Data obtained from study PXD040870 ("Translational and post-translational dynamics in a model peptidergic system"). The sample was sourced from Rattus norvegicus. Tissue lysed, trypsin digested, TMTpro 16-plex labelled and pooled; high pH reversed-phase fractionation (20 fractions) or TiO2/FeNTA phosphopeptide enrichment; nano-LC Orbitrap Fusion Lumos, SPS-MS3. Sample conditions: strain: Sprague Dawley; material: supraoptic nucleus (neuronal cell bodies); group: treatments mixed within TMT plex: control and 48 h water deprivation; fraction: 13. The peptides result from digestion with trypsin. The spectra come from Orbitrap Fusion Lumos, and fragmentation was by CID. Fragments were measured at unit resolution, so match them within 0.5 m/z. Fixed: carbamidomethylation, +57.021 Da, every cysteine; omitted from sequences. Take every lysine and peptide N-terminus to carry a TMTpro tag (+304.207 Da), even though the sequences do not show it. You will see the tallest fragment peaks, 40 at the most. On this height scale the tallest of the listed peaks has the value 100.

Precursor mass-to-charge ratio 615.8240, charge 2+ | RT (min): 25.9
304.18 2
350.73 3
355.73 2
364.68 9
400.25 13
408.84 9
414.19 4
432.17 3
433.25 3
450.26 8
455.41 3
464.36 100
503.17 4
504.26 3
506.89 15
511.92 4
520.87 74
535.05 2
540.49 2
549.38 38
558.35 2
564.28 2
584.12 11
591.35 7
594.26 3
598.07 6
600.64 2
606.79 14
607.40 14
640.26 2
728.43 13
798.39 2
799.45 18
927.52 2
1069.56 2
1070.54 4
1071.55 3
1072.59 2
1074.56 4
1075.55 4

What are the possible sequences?
QASHAQLGD
Confidence in the match: 0.99
Alternative assignments: nothing close

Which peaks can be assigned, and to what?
{"y(3)": 304.18, "y(4)-H2O": 414.19, "y(4)": 432.17, "b(1)": 433.25, "b(6)++": 464.36, "y(5)": 503.17, "b(2)": 504.26, "b(7)++": 520.87, "b(8)++": 549.38, "b(3)": 591.35, "p-H2O++": 606.79, "y(6)": 640.26, "b(4)": 728.43, "y(8)": 798.39, "b(5)": 799.45, "b(6)": 927.52, "a(8)": 1069.56}

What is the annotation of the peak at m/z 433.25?
Identity of m/z 433.25: b(1) - the first residue (Q), charge 1+.

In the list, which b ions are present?
b1, b2, b3, b4, b5, b6, b7 and b8.

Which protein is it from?
Neurofilament medium polypeptide (Nefm, P12839), residues 139 to 147.